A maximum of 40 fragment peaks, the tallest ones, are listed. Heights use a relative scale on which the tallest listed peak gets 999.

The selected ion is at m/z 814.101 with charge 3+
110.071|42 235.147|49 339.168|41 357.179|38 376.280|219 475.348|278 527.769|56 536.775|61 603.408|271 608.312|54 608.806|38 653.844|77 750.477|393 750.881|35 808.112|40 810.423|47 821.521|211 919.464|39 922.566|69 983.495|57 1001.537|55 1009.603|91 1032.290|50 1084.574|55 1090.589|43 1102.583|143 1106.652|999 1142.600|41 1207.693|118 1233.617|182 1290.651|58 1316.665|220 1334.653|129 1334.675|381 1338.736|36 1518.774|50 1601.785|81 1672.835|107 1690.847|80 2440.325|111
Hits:
* YVHK(tmt)DETMTPSTAFQVK(tmt) - almost certain
PTMs: a TMT 6/10/11-plex tag on K4 and a TMT 6/10/11-plex tag on K17 | Chemical formula: C104[13C]8H176N24[15N]2O32S | Matched intensity: 88% | Protein: Contactin-1 (Cntn1, P12960) | Organism: Mus musculus | Order taken from the database: Y1-E6
Interpreted peaks:
110.071|42(imm. H) 235.147|49(a2) 339.168|41(none) 357.179|38(int. PSTA) 376.280|219(y1) 475.348|278(y2) 527.769|56(none) 536.775|61(none) 603.408|271(y3) 608.312|54(b8-H2O++) 608.806|38(b8-NH3++) 653.844|77(none) 750.477|393(y4) 750.881|35(b11-H2O++) 808.112|40(precursor-H2O+++) 810.423|47(none) 821.521|211(y5) 919.464|39(b14++) 922.566|69(y6) 983.495|57(b15++) 1001.537|55(b6) 1009.603|91(y7) 1032.290|50(none) 1084.574|55(b7-H2O) 1090.589|43(none) 1102.583|143(b7) 1106.652|999(y8) 1142.600|41(none) 1207.693|118(y9) 1233.617|182(b8) 1290.651|58(none) 1316.665|220(b9-H2O) 1334.653|129(none) 1334.675|381(b9) 1338.736|36(y10) 1518.774|50(b11) 1601.785|81(b12-H2O) 1672.835|107(b13-H2O) 1690.847|80(b13) 2440.325|111(precursor)

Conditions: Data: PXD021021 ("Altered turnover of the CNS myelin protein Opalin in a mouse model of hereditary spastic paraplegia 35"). The analysed material came from Mus musculus. Conditions of this sample: material: brain myelin; mixed conditions: wild type and FA2H knockout at 6, 13 and 17 months. Protease used: trypsin. The data come from LTQ Orbitrap Velos. The peak lists were processed by MaxQuant, which moves fragments of known charge to their 1+ m/z.